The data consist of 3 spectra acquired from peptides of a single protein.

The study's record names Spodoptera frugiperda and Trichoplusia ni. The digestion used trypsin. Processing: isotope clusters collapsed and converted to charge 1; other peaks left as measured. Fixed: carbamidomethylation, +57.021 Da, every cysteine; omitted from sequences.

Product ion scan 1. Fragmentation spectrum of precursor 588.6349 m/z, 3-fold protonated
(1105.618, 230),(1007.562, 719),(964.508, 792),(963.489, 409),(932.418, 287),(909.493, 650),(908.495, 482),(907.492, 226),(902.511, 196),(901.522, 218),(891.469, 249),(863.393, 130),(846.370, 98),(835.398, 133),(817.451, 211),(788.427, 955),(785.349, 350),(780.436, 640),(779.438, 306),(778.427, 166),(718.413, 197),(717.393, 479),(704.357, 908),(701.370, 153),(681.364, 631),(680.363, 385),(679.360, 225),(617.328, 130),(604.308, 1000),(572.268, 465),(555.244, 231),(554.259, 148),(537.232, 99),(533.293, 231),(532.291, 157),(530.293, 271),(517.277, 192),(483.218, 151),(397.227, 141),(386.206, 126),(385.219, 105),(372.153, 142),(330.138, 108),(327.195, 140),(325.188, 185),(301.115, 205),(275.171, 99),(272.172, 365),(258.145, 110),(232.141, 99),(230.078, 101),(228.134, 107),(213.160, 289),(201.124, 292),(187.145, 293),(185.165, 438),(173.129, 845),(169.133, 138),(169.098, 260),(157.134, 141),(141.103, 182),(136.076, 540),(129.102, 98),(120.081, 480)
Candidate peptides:
1. SLADNAYQIAISNQQK | 99%
Peak annotations: 275.171 is y2; 517.277 is y4; 604.308 is y5; 717.393 is y6; 788.427 is y7; 901.522 is y8; 201.124 is b2; 572.268 is b6; 863.393 is b8; 129.102 is y1-H2O; 258.145 is y2-NH3; 385.219 is y3-H2O; 386.206 is y3-NH3; 680.363 is y12-H2O++; 483.218 is b5-H2O; 554.259 is b6-H2O; 555.244 is b6-NH3; 846.370 is b8-NH3; 173.129 is a2; 835.398 is a8; 301.115 is int(ADN); 372.153 is int(ADNA); 136.076 is imm. Y

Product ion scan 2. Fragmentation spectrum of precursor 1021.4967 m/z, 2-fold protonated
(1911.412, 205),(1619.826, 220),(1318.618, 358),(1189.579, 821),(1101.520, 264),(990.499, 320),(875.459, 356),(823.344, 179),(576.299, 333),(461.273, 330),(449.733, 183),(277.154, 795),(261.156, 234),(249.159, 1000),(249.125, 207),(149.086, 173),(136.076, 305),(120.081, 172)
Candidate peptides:
1. LYFTAQEAQDWLDSLNK | 99%
Peak annotations: 261.156 is y2; 461.273 is y4; 576.299 is y5; 875.459 is y7; 990.499 is y8; 1189.579 is y10; 1318.618 is y11; 277.154 is b2; 1101.520 is y9-NH3; 249.159 is a2; 249.125 is int(FT); 120.081 is imm. F; 136.076 is imm. Y

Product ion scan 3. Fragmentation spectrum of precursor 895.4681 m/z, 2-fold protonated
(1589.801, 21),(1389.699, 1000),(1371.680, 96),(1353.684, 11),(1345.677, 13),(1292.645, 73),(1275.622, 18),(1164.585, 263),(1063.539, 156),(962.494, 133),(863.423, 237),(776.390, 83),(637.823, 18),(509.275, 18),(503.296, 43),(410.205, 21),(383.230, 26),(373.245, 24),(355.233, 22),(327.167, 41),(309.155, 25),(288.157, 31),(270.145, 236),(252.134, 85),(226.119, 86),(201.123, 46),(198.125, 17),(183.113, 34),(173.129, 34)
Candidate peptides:
1. VTSLPQTTVSGSEGASIR | 99%
Peak annotations: 503.296 is y5; 776.390 is y8; 863.423 is y9; 962.494 is y10; 1063.539 is y11; 1164.585 is y12; 1292.645 is y13; 1389.699 is y14; 1589.801 is y16; 201.123 is b2; 288.157 is b3; 1275.622 is y13-NH3; 637.823 is y13-H2O++; 1371.680 is y14-H2O; 183.113 is b2-H2O; 270.145 is b3-H2O; 383.230 is b4-H2O; 173.129 is a2; 198.125 is int(PQ-CO); 226.119 is int(PQ); 309.155 is int(PQT-H2O); 327.167 is int(PQT)

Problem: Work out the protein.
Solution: Ubiquitin conjugation factor E4 B (LOC113507644, A0A7E5X0Y2, Trichoplusia ni).

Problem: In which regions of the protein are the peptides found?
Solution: VTSLPQTTVSGSEGASIR (139-156), LYFTAQEAQDWLDSLNK (661-677), SLADNAYQIAISNQQK (1145-1160).

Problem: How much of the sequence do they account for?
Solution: Coverage 4% (51/1239 residues).